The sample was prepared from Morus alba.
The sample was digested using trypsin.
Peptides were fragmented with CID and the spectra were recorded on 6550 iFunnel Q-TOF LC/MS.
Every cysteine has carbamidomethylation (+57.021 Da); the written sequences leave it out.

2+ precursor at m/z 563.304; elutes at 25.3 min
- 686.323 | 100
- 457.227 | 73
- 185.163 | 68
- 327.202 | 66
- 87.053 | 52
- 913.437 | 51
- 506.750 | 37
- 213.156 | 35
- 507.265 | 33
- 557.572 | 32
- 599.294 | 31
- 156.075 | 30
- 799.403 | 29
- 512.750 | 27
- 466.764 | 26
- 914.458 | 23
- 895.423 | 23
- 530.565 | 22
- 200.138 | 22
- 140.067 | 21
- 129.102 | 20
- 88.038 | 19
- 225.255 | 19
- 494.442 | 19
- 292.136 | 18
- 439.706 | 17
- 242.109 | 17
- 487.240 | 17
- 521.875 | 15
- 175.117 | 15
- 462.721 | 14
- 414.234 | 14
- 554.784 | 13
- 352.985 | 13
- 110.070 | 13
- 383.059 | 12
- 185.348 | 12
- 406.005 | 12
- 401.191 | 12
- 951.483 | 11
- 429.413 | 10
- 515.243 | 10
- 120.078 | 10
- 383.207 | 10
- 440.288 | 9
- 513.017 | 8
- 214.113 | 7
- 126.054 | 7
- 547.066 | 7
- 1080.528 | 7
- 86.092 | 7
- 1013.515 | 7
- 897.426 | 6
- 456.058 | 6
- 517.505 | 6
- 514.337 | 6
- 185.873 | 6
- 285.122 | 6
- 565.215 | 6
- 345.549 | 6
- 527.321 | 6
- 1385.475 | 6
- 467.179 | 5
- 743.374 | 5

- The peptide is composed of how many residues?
  The peptide has 10 residues.

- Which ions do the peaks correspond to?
  y1: 175.117
y5: 599.294
y6: 686.323
y7: 799.403
y8: 913.437
y8^2+: 457.227
b2: 213.156
b3: 327.202
b4: 440.288
b5: 527.321
b9: 951.483
y8-H2O: 895.423
a2: 185.163
p-NH3^2+: 554.784
int. VNLS: 414.234
imm H: 110.070

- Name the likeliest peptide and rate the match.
  IVNLSSEAHR (0.99)

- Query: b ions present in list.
  b2, b3, b4, b5 and b9.

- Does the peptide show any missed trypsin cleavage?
  No.

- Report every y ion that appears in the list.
  y1, y5, y6, y7 and y8.

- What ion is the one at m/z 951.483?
  m/z 951.483 is identified as b9, representing the first 9 residues (IVNLSSEAH), charge 1+.